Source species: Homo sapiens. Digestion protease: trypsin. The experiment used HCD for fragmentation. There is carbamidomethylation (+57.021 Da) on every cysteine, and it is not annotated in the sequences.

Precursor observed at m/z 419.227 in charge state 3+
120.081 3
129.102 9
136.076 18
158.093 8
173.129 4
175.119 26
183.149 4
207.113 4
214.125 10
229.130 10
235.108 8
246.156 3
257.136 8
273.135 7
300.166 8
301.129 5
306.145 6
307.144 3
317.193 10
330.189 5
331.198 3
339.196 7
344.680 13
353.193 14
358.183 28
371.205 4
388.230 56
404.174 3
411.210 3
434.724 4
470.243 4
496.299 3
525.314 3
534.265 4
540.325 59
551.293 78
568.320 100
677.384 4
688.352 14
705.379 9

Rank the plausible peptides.
#1 (+43.01)-GRTPLHYAAAR, 99%

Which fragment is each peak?
y1+ 175.12; y2+ 246.16; y3+ 317.19; y4+ 388.23; y5+ 551.29; y6+ 688.35; y6++ 344.68; b2+ 257.14; b3+ 358.18; b5+ 568.32; b6+ 705.38; b6++ 353.19; b7++ 434.72; b8++ 470.24; y1-NH3+ 158.09; y2-NH3+ 229.13; y3-NH3+ 300.17; y4-NH3+ 371.21; y5-NH3+ 534.27; a3+ 330.19; a5+ 540.33; a6+ 677.38; YA-CO internal 207.11; YA internal 235.11; HY-CO internal 273.14; HY internal 301.13; YAA internal 306.15; imm(Y) 136.08